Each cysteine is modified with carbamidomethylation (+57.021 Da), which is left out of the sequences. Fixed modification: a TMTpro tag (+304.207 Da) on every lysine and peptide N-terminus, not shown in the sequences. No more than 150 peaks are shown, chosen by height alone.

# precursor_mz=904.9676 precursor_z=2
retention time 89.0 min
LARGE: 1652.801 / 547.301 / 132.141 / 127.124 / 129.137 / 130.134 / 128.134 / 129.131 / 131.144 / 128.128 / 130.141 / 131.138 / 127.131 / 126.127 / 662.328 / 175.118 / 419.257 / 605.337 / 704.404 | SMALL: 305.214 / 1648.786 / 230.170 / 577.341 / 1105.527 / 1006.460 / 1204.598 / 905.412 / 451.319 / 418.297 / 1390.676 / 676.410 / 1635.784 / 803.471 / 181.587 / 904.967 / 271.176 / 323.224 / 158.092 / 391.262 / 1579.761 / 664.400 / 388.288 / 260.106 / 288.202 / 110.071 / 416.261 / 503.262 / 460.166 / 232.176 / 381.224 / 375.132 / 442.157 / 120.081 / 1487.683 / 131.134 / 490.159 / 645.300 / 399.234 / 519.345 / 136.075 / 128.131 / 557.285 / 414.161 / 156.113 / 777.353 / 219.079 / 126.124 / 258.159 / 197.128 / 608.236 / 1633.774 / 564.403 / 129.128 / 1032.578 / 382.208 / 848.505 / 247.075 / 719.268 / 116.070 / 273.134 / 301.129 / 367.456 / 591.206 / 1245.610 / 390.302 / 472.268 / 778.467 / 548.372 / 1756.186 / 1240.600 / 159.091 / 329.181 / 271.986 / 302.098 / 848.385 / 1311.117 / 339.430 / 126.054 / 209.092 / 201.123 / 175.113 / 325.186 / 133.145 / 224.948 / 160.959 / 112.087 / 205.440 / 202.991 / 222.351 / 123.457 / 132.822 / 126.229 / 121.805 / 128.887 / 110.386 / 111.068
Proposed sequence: NWVVTGADDMQIR
Probability: 99%
Modifications: only the fixed ones
Formula: C72[13C]7H126N20[15N]2O24S
Calculated monoisotopic mass: 1807.9212 Da
Explained intensity: 77%
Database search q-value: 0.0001
Protein match: Coatomer subunit beta' (Copb2, O55029)
Location: 70-82
Precursor neutral mass: 1807.921 Da
Peak identities: 175.118: y1; 288.202: y2; 416.261: y3; 547.301: y4; 662.328: y5; 777.353: y6; 848.385: y7; 1006.460: y9; 1105.527: y10; 1204.598: y11; 1390.676: y12; 419.257: b1; 605.337: b2; 704.404: b3; 803.471: b4; 1032.578: b7; 158.092: y1-NH3; 271.176: y2-NH3; 399.234: y3-NH3; 645.300: y5-NH3; 1245.610: b9-NH3; 391.262: a1; 577.341: a2; 676.410: a3; 904.967: precursor^2; 201.123: VT internal; 219.079: DM-CO internal; 247.075: DM internal; 260.106: MQ internal; 302.098: ADD internal; 329.181: VTGA internal; 375.132: DMQ internal; 490.159: DDMQ internal; 112.087: R-NH3 immonium; 159.091: W immonium; 305.214: intact tag; 126.124: reporter ion; 126.127: reporter ion; 127.124: reporter ion; 127.131: reporter ion; 128.128: reporter ion; 128.131: reporter ion; 128.134: reporter ion; 129.128: reporter ion; 129.131: reporter ion; 129.137: reporter ion; 130.134: reporter ion; 130.141: reporter ion; 131.134: reporter ion; 131.138: reporter ion; 131.144: reporter ion; 132.141: reporter ion; 133.145: reporter ion

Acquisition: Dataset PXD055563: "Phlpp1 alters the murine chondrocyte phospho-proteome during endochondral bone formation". Sample organism: Mus musculus. Experimental condition: material: chondrocytes; extract: total protein (unenriched); fraction: 04. The protease here was trypsin. For these measurements the instrument was Orbitrap Fusion Lumos.